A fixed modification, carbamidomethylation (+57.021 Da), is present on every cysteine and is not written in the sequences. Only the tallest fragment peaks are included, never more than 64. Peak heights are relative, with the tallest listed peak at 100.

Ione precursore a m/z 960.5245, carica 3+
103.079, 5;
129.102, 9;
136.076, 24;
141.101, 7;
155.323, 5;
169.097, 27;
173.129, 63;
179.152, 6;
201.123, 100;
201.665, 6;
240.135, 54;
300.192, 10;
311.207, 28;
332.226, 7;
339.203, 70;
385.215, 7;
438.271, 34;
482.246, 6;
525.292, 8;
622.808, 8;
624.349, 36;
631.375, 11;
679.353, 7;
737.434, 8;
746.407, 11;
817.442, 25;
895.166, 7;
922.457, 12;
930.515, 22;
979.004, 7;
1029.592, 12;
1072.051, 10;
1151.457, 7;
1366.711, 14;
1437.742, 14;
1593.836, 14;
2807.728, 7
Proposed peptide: SLVPAAVVWLSYGVASSYVLADAIDKGK, 99%
Modifications: none | Calculated monoisotopic mass: 2878.5480 Da | Precursor error: +1.3 ppm | Cleavages seen: 14 of 27 | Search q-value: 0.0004 | Precursor neutral mass: 2878.552 Da | Order taken from the database: S1-L2, P4-V8, S11-Y12, G13-V14, S16-Y18, A23-D25, K26-K28
Ions assigned: 332.226 y3 +KGK; 631.375 y6 +AID; 746.407 y7 +D; 817.442 y8 +A; 930.515 y9 +L; 1029.592 y10 +V; 1366.711 y13 +SSY; 1437.742 y14 +A; 1593.836 y16 +GV; 922.457 y18++ +SY; 979.004 y19++ +L; 1072.051 y20++ +W; 201.123 b2 +SL; 300.192 b3 +V; 129.102 y1-H2O; 173.129 a2; 141.101 int. PA-CO; 169.097 int. PA; 240.135 int. PAA; 339.203 int. VPAA; 438.271 int. PAAVV; 624.349 int. PAAVVW; 136.076 imm. Y

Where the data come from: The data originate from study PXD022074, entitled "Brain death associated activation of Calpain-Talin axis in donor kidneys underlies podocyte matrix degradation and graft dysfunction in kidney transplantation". The biological material was derived from Homo sapiens. The sample: run type: fraction series; material: kidney cortex biopsy, pooled; fraction: gel slice 21. The proteins underwent trypsin digestion. These spectra were measured on Q Exactive HF.